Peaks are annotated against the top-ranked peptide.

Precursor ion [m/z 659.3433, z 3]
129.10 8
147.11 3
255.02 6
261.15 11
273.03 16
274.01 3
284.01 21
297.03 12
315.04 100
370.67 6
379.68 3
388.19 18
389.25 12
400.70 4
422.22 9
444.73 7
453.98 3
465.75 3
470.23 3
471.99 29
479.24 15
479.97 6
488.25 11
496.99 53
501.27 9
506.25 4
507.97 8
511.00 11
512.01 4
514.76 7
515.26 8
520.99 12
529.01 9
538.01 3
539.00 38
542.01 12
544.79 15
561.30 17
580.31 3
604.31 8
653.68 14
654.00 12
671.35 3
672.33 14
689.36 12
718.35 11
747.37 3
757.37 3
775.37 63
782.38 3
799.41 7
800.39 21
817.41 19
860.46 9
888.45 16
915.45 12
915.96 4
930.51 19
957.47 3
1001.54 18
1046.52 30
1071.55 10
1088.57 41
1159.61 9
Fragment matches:
y1 +K: 147.11
y2 +N: 261.15
y3 +K: 389.25
y5 +GD: 561.30
y6 +Q: 689.36
y7 +Q: 817.41
y8 +I: 930.51
y8++: 465.75
y9 +A: 1001.54
y9++: 501.27
y10 +S: 1088.57
y10++: 544.79
b6: 604.31
b7 +N: 718.35
b8 +G: 775.37
b8++: 388.19
b9 +I: 888.45
b9++: 444.73
b10++ +S: 488.25
b11 +A: 1046.52
b12 +I: 1159.61
b12++: 580.31
b18++: 915.45
y1-H2O: 129.10
y6-H2O: 671.35
y6-NH3: 672.33
y7-H2O: 799.41
y7-NH3: 800.39
y7-NH3++: 400.70
y10-NH3: 1071.55
b5-H2O: 515.26
b8-H2O: 757.37
b8-NH3++: 379.68
b10-H2O: 957.47
b10-H2O++: 479.24
b11-H2O++: 514.76
a8: 747.37
a9: 860.46
parent-NH3+++: 653.68
Peptide: TRSTSANGISAIQQGDKNK
Estimated probability: 99%
Modifications: none | Elemental formula: C79H138N28O31 | From protein: Fanconi anemia group M protein (FANCM, Q8IYD8) | Organism: Homo sapiens

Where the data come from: Sample source (organism): Homo sapiens. For digestion, trypsin was used. Precursor fragmentation: HCD.